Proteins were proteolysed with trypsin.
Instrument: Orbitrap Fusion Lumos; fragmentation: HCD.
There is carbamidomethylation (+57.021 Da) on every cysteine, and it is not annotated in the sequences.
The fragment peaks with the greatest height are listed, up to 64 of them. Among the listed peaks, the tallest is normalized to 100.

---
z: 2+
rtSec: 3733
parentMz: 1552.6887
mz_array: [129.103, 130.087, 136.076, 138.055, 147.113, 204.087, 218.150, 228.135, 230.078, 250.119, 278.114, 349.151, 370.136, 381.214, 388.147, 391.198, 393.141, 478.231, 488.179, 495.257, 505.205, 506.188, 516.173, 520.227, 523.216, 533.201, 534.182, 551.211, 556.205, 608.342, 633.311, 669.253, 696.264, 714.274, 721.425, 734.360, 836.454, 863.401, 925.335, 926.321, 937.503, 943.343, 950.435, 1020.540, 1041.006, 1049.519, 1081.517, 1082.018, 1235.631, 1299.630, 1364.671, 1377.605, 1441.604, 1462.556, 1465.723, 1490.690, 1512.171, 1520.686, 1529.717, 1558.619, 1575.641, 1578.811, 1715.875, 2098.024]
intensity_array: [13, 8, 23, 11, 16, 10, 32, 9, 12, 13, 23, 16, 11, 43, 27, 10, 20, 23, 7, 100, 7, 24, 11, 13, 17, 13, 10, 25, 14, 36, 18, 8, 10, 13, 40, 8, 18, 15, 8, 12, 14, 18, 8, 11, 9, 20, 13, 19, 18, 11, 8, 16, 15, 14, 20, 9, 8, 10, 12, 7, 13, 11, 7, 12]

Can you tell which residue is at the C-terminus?
Residue: lysine (K).

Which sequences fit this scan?
GTNDYYNDPNGNHLTESQM[+15.9949]TDLINYAK, firm

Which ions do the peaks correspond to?
y1 at 147.113; y2 at 218.150; y3 at 381.214; y4 at 495.257; y5 at 608.342; y6 at 721.425; y7 at 836.454; y8 at 937.503; y11 at 1299.630; y13 at 1529.717; y19^2 at 1081.517; b4 at 388.147; b5 at 551.211; b6 at 714.274; b8 at 943.343; b13 at 1462.556; b14 at 1575.641; y1-H2O at 129.103; y1-NH3 at 130.087; y4-NH3 at 478.231; y9-CH4SO at 1020.540; y11-CH4SO at 1235.631; y12-CH4SO at 1364.671; y13-CH4SO at 1465.723; y14-CH4SO at 1578.811; y19-CH4SO at 2098.024; y19-CH4SO^2 at 1049.519; b4-H2O at 370.136; b5-H2O at 533.201; b5-NH3 at 534.182; b6-H2O at 696.264; b8-H2O at 925.335; b8-NH3 at 926.321; b14-NH3 at 1558.619; a5 at 523.216; prec-CH4SO^2 at 1520.686; int(IN) at 228.135; int(ND) at 230.078; int(YN-CO) at 250.119; int(YN) at 278.114; int(NYA) at 349.151; int(INY) at 391.198; int(NDY) at 393.141; int(PNGNH) at 520.227; int(NDYY) at 556.205; int(PNGNHL) at 633.311; immonium Y at 136.076; y19^2 13C at 1082.018

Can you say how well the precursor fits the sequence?
Since the calculated m/z is 1552.6805, the error works out to +5.3 ppm.

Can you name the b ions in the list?
b4, b5, b6, b8, b13 and b14.

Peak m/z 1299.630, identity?
At m/z 1299.630: y11, corresponding to the last 11 residues (SQMTDLINYAK), charge 1+.

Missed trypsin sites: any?
Count: 0.